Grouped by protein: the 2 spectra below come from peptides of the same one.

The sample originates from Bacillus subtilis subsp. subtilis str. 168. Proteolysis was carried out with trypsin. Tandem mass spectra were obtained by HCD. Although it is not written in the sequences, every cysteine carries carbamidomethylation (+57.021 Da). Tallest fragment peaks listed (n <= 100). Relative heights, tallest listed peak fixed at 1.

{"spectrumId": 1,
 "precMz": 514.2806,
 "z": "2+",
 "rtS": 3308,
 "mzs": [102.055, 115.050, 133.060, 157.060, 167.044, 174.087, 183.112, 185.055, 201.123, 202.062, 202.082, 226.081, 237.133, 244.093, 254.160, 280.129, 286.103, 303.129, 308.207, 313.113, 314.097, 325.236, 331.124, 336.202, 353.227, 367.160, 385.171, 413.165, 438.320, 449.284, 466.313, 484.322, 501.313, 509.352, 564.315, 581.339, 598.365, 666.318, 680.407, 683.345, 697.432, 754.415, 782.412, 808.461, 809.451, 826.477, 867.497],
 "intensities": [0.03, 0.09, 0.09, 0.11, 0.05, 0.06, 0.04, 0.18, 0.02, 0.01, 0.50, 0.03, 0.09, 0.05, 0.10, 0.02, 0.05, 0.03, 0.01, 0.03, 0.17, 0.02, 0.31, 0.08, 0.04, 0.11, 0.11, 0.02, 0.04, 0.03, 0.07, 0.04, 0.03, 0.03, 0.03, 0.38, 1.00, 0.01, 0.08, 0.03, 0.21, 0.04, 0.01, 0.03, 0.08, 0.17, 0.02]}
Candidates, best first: {"SNEVPRVLN": "secure, 99%"}
Peak assignments: y1 133.060, y4 501.313, y5 598.365, y6 697.432, y7 826.477, b2 202.082, b3 331.124, b6 683.345, b7 782.412, y1-H2O 115.050, y5-NH3 581.339, y6-NH3 680.407, y7-H2O 808.461, y7-NH3 809.451, b2-NH3 185.055, b3-H2O 313.113, b3-NH3 314.097, b4-NH3 413.165, b6-NH3 666.318, a2 174.087, a3 303.129, a7 754.415, int(NE-H2O) 226.081, int(NE) 244.093, int(PR) 254.160, int(VPR) 353.227, int(PRVL) 466.313, E immonium 102.055

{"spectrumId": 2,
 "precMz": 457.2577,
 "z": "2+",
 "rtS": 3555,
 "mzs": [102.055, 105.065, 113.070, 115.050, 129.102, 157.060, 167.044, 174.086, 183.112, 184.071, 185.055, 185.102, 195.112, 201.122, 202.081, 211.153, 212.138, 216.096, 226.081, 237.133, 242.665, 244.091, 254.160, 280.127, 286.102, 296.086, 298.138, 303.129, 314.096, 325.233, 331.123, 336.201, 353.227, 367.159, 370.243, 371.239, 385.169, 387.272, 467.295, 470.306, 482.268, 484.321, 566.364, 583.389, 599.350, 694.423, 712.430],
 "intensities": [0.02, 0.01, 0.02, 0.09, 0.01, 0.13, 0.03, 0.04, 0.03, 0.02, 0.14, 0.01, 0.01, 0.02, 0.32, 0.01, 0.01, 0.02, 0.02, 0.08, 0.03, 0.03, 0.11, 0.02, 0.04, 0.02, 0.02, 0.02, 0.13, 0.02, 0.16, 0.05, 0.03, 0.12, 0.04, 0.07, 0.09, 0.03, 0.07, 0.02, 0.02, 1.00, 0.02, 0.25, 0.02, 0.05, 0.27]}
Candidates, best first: {"SNEVPRVL": "secure, 98%"}
Peak assignments: y3 387.272, y4 484.321, y4^2 242.665, y5 583.389, y6 712.430, b2 202.081, b3 331.123, y3-NH3 370.243, y4-NH3 467.295, y5-NH3 566.364, y6-H2O 694.423, b2-H2O 184.071, b2-NH3 185.055, b3-NH3 314.096, a2 174.086, a3 303.129, int(NE-CO) 216.096, int(NE-H2O) 226.081, int(NE) 244.091, int(PR) 254.160, int(VPR) 353.227, int(EVPR) 482.268, E immonium 102.055

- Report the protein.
  Small ribosomal subunit protein uS8 (rpsH, P12879).

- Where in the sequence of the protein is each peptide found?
  SNEVPRVL (91-98), SNEVPRVLN (91-99).

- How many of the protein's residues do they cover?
  7% (9 of 132 residues).